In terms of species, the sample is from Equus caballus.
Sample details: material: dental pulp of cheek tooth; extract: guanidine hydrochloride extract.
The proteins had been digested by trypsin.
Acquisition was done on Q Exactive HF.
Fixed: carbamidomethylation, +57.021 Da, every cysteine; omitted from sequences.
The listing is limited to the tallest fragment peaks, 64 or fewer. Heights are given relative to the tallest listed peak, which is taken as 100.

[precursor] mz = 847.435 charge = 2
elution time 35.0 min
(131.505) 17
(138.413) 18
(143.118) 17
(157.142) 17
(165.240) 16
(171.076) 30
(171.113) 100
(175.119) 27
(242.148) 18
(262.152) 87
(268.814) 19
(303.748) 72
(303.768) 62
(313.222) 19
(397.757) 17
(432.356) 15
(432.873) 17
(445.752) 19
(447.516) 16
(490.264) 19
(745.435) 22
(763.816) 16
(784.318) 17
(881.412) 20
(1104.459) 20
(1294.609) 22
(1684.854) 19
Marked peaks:
175.119,y1 +R
262.152,y2 +S
490.264,y4 +VE
745.435,y6 +VR
171.113,b2 +VA
143.118,a2
242.148,internal AVA
Putative peptide: VAVAQYSDDVRVESR [90%]
Protein: Collagen alpha-3(VI) chain (COL6A3, A0A5F5PTP6)
Location: 981-995
Protein's organism: Equus caballus
Precursor neutral mass: 1692.855 Da
Stretches of unproven order: V1-A2, V3-D9, V10-R11, V12-E13